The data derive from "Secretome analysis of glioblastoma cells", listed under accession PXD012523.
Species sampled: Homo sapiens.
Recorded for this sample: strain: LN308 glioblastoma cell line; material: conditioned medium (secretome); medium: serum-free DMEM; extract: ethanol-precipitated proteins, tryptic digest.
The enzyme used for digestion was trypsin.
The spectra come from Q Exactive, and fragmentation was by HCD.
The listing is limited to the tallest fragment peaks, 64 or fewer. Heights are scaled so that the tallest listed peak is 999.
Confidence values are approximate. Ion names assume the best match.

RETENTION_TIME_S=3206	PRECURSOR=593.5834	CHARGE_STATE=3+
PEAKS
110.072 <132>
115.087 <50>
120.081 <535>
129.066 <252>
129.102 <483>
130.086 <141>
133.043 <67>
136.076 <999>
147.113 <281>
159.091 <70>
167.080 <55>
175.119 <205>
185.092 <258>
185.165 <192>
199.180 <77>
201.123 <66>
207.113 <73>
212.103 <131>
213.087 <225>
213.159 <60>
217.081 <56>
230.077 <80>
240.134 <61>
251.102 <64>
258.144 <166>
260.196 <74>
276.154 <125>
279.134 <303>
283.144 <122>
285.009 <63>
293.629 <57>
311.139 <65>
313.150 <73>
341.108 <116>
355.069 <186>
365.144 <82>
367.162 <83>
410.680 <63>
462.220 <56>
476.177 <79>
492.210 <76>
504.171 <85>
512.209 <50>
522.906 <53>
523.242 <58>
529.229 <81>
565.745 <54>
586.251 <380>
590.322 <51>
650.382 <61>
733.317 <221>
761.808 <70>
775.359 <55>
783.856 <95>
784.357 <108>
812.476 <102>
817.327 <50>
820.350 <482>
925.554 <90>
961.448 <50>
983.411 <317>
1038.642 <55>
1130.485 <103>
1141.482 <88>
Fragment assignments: [(110.072, "immonium H"), (120.081, "immonium F"), (129.066, "b2"), (133.043, "immonium C(cam)"), (136.076, "immonium Y"), (175.119, "y1"), (230.077, "int GGD"), (251.102, "int YS"), (283.144, "int YF-CO"), (293.629, "y5++"), (311.139, "int YF"), (367.162, "y6++"), (410.680, "y7++"), (492.210, "y8++"), (512.209, "y4-NH3"), (529.229, "y4"), (565.745, "y9++"), (586.251, "y5"), (733.317, "y6"), (761.808, "y13++"), (817.327, "y14-NH3++"), (820.350, "y7"), (983.411, "y8"), (1130.485, "y9")]
Rank 1: GAQGGDYFYSFGGC[Carbamidomethyl]HR (near certain)
Modifications: carbamidomethylation on C14
Precursor error: +0.9 ppm
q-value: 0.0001